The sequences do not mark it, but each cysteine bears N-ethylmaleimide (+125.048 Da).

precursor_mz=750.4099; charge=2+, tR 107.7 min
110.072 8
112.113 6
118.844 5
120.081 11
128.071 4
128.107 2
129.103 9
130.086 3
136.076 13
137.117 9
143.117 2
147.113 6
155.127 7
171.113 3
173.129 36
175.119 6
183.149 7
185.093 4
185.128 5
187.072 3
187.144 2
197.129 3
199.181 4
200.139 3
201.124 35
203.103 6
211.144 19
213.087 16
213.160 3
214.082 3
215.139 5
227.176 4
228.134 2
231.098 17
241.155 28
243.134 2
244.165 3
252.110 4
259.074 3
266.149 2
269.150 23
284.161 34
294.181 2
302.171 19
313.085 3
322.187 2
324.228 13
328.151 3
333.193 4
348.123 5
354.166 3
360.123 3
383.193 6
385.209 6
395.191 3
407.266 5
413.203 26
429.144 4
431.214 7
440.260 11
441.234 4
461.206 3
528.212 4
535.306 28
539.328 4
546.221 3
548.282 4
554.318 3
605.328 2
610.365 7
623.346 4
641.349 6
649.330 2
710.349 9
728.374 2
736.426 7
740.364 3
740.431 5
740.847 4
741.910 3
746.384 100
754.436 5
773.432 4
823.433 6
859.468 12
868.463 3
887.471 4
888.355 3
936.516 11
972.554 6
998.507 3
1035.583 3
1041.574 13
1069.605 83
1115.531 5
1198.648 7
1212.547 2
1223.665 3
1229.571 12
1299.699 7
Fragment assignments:
746.384  y6
1069.605  y9
173.129  a2
201.124  b2
284.161  b3-H2O
535.306  y9^2
413.203  b4-H2O
211.144  PL internal
302.171  b3
231.098  TE internal
213.087  TE-H2O internal
324.228  PLI internal
859.468  y7
129.103  y1-H2O
1299.699  y11
736.426  b7-H2O
183.149  PL-CO internal
431.214  b4
1198.648  y10
972.554  y8
203.103  TE-CO internal
147.113  y1
641.349  b6
754.436  b7
215.139  LT internal
227.176  LI internal
623.346  b6-H2O
548.282  y4
199.181  LI-CO internal
333.193  y2
441.234  LTEP internal
197.129  LT-H2O internal
130.086  y1-NH3
328.151  TEP internal
187.144  LT-CO internal
728.374  y6-H2O
649.330  y5
Sequences that fit:
  SLTEPLIPTSQWK (0.99)
Molecular formula: C69H110N16O21 | Calculated monoisotopic mass: 1498.8031 Da | Share of listed intensity explained: 62% | Backbone bonds with an ion: 10 of 12 | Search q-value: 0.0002 | Protein: Rac GTPase-activating protein 1 (tum, Q9N9Z9) | Residues: 459-471 | Protein's organism: Drosophila melanogaster | Stretches of unproven order: S1-L2, S10-Q11
Likely interfering peptide: EM[Oxidation]TSVLISDLYGR [z=2] - y1 175.119, y6 710.349, y7 823.433, y8 936.516, y9 1035.583, y11 1223.665

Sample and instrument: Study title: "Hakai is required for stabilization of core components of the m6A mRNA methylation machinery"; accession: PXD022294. The sample under study is from Drosophila melanogaster. Recorded for this sample: strain: S2R+; material: cells; silac mix: Hakai knockdown (heavy) vs lacZ control knockdown (light), forward. Protease for the digest: trypsin. Acquisition details: instrument Q Exactive Plus, fragmentation HCD.